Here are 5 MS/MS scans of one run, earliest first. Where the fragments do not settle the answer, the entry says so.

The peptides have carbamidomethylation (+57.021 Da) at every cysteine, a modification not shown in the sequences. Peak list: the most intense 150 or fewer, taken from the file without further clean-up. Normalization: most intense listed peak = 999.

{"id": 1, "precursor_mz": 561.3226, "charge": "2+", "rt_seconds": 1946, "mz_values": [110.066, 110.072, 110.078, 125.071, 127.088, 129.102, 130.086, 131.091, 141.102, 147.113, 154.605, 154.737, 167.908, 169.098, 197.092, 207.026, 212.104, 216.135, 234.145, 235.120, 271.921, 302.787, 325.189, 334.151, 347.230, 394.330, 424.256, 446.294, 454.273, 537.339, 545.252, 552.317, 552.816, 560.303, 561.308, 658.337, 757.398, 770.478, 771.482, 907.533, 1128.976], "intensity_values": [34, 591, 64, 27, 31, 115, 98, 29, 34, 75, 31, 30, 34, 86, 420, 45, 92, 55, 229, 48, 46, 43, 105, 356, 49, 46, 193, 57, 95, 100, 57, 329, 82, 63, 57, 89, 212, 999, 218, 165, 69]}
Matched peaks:
mz,ion
110.07,imm H
129.10,y1-H2O
130.09,y1-NH3
131.09,y1-NH3 isotope
147.11,y1
197.09,b2-H2O
212.10,internal PN
216.14,y2-H2O
234.15,y2
235.12,internal HP
325.19,internal PNL
334.15,b3-H2O
347.23,y3
424.26,internal PNLV
446.29,y4
454.27,y8²⁺
537.34,internal PNLVL
545.25,b5-H2O
552.32,prec-H2O²⁺
552.82,prec-H2O²⁺ isotope
658.34,b6-H2O
757.40,b7-H2O
770.48,y7
771.48,y7 isotope
907.53,y8
Ranked matches:
#1 [Acetyl]-TAHPNLVLSK (confidence 99%)
Modifications: acetylation on the N-terminus
Precursor mass error: +5.9 ppm
Explained intensity: 87%
Species: Homo sapiens

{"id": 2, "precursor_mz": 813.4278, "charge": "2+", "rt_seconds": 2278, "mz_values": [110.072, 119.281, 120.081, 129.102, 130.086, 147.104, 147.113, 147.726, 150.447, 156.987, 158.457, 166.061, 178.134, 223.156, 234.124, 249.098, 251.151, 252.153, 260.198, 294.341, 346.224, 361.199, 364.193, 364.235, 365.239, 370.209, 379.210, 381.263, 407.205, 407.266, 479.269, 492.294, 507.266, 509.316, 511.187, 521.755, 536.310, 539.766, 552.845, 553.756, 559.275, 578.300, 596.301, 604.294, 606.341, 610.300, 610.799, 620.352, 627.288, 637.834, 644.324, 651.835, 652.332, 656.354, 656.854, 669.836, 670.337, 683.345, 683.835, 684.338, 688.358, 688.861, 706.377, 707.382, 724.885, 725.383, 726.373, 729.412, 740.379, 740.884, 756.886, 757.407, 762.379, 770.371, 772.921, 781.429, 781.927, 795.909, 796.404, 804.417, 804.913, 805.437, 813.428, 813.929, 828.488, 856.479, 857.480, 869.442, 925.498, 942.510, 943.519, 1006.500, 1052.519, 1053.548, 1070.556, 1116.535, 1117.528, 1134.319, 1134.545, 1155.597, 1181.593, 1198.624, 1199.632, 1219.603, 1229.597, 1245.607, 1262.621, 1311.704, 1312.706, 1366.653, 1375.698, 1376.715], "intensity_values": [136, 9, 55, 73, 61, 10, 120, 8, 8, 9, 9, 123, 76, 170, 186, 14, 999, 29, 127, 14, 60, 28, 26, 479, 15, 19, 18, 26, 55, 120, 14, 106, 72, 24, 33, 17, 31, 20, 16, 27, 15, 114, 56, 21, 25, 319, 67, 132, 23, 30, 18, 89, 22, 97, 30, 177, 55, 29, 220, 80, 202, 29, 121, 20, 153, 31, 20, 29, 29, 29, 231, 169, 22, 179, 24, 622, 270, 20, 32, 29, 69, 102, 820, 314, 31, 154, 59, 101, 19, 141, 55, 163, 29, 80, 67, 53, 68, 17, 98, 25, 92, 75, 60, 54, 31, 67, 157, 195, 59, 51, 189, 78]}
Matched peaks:
mz,ion
110.07,imm H
120.08,imm F
129.10,y1-H2O
130.09,y1-NH3
147.11,y1
223.16,a2
251.15,b2
252.15,b2 isotope
260.20,y2
346.22,b3-H2O
364.24,b3
365.24,b3 isotope
370.21,b6-H2O²⁺
379.21,b6²⁺
407.27,y3
492.29,b4
507.27,internal HLQQ
511.19,internal SM[Oxidation]EF
536.31,y4
559.28,y9-NH3²⁺
610.30,b10²⁺
610.80,b10²⁺ isotope
620.35,b5
656.35,y11-CH4SO²⁺
656.85,y11-CH4SO²⁺ isotope
683.35,y5
683.84,b11²⁺
684.34,b11²⁺ isotope
688.36,y11²⁺
688.86,y11²⁺ isotope
706.38,y6-CH4SO
707.38,y6-CH4SO isotope
724.89,y12-CH4SO²⁺
725.38,y12-CH4SO²⁺ isotope
729.41,a6
740.38,b12²⁺
740.88,b12²⁺ isotope
756.89,y12²⁺
757.41,b6
770.37,y6
781.43,prec-CH4SO²⁺
781.93,prec-CH4SO²⁺ isotope
804.42,prec-H2O²⁺
804.91,prec-NH3²⁺
813.43,prec²⁺
813.93,prec²⁺ isotope
828.49,a7
856.48,b7
857.48,b7 isotope
869.44,y7
925.50,b8-H2O
942.51,y8-CH4SO
943.52,y8-CH4SO isotope
1006.50,y8
1117.53,y9-NH3
1155.60,b10-CH4SO
1198.62,y10-CH4SO
1199.63,y10-CH4SO isotope
1219.60,b10
1245.61,y10-NH3
1262.62,y10
1311.70,y11-CH4SO
1312.71,y11-CH4SO isotope
1366.65,b11
1375.70,y11
Ranked matches:
#1 LHLQQHVSM[Oxidation]EFLK (confidence 99%)
Modifications: oxidation on M9
Precursor mass error: +0.9 ppm
Explained intensity: 81%
Species: Homo sapiens

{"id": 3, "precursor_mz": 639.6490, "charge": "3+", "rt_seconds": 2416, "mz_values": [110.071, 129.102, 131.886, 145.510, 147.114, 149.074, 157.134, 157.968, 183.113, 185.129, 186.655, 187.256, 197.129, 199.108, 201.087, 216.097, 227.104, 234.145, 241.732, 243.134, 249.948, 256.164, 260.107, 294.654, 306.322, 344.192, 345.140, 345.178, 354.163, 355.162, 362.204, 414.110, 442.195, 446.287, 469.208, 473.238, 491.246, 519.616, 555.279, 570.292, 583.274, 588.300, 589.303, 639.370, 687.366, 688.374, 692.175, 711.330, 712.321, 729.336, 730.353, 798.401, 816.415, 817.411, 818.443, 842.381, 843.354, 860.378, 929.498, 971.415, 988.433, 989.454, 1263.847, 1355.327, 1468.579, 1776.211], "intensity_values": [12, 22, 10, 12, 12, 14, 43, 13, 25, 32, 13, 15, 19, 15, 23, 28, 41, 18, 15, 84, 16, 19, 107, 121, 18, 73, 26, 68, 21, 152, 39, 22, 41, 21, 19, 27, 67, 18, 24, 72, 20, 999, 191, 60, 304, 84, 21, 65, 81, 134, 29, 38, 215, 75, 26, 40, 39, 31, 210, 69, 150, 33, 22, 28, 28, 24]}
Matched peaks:
mz,ion
129.10,y1-H2O
147.11,y1
157.13,a2
185.13,b2
197.13,internal VP
199.11,internal PE-CO
201.09,internal AE
216.10,internal NT
227.10,internal PE
234.15,y2
243.13,internal IE
256.16,b3
260.11,internal MQ
294.65,y5²⁺
344.19,y6²⁺
345.14,internal ENT
345.18,y3-NH3
355.16,internal PEQ
362.20,y3
442.20,internal PEQS
473.24,y4-H2O
491.25,y4
570.29,y5-H2O
583.27,b6-NH3
588.30,y5
589.30,y5 isotope
687.37,y6
688.37,y6 isotope
711.33,b7-H2O
712.32,b7-NH3
729.34,b7
798.40,y7-H2O
816.42,y7
817.41,y7 isotope
842.38,b8-H2O
843.35,b8-NH3
860.38,b8
929.50,y8
971.42,b9-NH3
988.43,b9
Ranked matches:
#1 LAAENTEMQIEVPEQSK (confidence 99%)
Modifications: none
Precursor mass error: +2.8 ppm
Explained intensity: 87%
Species: Homo sapiens

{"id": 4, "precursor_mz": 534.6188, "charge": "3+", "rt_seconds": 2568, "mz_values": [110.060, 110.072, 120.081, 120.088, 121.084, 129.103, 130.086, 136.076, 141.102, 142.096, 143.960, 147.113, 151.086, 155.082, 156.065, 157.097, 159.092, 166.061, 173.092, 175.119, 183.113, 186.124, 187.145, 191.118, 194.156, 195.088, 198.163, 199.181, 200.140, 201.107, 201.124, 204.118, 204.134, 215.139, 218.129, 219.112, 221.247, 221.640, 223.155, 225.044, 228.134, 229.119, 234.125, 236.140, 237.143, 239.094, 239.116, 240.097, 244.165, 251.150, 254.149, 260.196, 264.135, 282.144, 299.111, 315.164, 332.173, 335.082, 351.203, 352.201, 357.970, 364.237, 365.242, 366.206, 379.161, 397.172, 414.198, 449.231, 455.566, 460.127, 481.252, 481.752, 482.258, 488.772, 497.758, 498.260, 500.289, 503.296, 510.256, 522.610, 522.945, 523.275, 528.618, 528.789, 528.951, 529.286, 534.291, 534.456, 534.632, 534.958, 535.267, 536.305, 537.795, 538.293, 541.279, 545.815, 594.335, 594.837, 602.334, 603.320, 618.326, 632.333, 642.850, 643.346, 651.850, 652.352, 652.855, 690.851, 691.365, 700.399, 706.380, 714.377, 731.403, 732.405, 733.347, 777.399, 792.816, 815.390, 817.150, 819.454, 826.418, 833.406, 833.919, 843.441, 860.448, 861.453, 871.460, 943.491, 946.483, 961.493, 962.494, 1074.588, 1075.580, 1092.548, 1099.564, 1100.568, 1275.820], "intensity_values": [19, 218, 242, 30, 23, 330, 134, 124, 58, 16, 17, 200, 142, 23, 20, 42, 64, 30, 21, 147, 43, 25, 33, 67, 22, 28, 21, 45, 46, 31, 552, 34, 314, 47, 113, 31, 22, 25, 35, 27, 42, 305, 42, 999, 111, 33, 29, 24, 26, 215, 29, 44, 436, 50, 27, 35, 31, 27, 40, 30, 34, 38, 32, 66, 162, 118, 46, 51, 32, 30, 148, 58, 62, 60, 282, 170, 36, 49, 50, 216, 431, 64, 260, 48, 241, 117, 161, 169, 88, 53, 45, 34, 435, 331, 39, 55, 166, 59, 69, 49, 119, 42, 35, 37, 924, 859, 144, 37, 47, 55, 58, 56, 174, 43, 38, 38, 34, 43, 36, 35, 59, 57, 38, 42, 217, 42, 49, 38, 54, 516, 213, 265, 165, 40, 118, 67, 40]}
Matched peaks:
mz,ion
129.10,y1-H2O
130.09,y1-NH3
147.11,y1
186.12,y2-H2O
204.13,y2
282.14,b2-H2O
315.16,y3-H2O
366.21,y6²⁺
397.17,b3-H2O
481.25,y8²⁺
481.75,y8²⁺ isotope
482.26,y8²⁺ 2nd isotope
510.26,b4-H2O
528.62,prec-H2O³⁺
528.79,y9-H2O²⁺
528.95,prec-H2O³⁺ isotope
529.29,prec-H2O³⁺ 2nd isotope
537.80,y9²⁺
538.29,y9²⁺ isotope
594.34,y10²⁺
594.84,y10²⁺ isotope
618.33,y5
642.85,y11-H2O²⁺
643.35,y11-H2O²⁺ isotope
651.85,y11²⁺
652.35,y11²⁺ isotope
652.86,y11²⁺ 2nd isotope
690.85,b11-H2O²⁺
714.38,y6-NH3
731.40,y6
732.41,y6 isotope
860.45,y7
861.45,y7 isotope
943.49,y8-H2O
961.49,y8
962.49,y8 isotope
1074.59,y9
Ranked matches:
#1 [Acetyl]-EKDILTELREEGK (confidence 80%)
#2 EK[Acetyl]DILTELREEGK (confidence 20%)
Species: Homo sapiens

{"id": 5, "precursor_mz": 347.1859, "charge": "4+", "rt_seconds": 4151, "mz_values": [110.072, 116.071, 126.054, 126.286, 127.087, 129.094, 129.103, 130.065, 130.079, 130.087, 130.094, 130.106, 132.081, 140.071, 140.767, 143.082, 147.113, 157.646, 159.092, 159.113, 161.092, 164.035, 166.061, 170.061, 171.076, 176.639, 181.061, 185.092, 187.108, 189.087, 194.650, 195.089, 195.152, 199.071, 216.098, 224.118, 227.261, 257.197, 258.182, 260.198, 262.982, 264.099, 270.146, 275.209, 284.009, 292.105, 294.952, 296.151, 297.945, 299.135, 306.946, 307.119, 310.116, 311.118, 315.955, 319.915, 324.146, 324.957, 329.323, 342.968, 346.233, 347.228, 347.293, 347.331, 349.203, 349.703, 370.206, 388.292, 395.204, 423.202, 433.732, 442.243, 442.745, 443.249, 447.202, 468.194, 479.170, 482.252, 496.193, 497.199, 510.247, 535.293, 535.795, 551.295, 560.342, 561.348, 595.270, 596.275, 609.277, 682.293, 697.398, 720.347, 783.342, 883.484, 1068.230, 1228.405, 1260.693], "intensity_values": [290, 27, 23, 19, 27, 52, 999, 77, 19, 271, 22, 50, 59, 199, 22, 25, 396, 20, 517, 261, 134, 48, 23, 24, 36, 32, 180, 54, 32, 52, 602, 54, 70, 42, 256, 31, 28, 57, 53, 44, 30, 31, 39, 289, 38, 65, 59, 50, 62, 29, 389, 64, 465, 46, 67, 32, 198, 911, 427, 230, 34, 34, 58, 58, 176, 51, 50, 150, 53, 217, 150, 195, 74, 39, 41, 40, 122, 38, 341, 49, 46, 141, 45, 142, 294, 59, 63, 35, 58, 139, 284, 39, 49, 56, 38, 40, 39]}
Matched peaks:
mz,ion
110.07,imm H
129.10,y1-H2O
130.09,y1-NH3
147.11,y1
159.09,imm W
194.65,y3²⁺
195.15,y3²⁺ isotope
199.07,b2-NH3
216.10,b2
257.20,y2-H2O
258.18,y2-NH3
275.21,y2
299.14,b3-H2O
310.12,internal HGD
311.12,internal HGD isotope
349.20,y6²⁺
349.70,y6²⁺ isotope
388.29,y3
423.20,internal HGDI
433.73,y7-NH3²⁺
442.24,y7²⁺
442.75,y7²⁺ isotope
443.25,y7²⁺ 2nd isotope
496.19,internal WHGD
497.20,internal WHGD isotope
510.25,internal SVWH
535.29,y9²⁺
535.80,y9²⁺ isotope
560.34,y5
561.35,y5 isotope
697.40,y6
883.48,y7
Ranked matches:
#1 SQTSVWHGDIKK (confidence 99%)
Modifications: none
Precursor mass error: +3.3 ppm
Explained intensity: 55%
Species: Homo sapiens

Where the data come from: Taxonomy: Homo sapiens. Digestion: trypsin. Method used for fragmentation: HCD.